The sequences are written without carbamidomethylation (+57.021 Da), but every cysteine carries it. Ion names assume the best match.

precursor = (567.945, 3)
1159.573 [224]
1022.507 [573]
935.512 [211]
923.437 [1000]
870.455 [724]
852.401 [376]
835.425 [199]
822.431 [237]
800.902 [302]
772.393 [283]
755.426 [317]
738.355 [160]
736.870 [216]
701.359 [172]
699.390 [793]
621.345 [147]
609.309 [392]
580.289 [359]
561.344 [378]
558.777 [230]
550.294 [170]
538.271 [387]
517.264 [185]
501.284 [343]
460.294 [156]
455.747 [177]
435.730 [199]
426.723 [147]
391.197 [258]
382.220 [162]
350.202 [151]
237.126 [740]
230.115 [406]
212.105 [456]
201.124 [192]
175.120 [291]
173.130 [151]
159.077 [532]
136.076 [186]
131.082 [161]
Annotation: y_1 = 175.120, y_3 = 391.197, y_4 = 538.271, y_5 = 609.309, y_6 = 738.355, y_7 = 852.401, y_8 = 923.437, y_9 = 1022.507, y_10 = 1159.573, y_10++ = 580.289, y_12++ = 701.359, y_13++ = 736.870, y_14++ = 772.393, y_15++ = 800.902, b_2 = 159.077, b_3 = 230.115, b_3-H2O = 212.105, a_2 = 131.082
Best match: TGAAIEHVANEAFSER
Match confidence: 0.99
Not ruled out: none found
PTMs: none
Chemical formula: C72H112N22O26
Theoretical neutral mass: 1700.8118 Da
Matched intensity: 51%
Taxon: Caenorhabditis elegans
Neutral mass: 1700.813 Da
Residues the ladder does not order: I5-E6, S14-E15

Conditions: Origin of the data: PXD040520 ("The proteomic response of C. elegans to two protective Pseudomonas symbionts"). The sample under study is from Caenorhabditis elegans. The sample: material: whole body; genotype: wild type; treatment: Escherichia coli OP50 (control); time: 12 h post L4 (young adult); medium: peptone-free medium plates. The protease used was trypsin. Fragmentation: HCD; instrument: Orbitrap Fusion Lumos.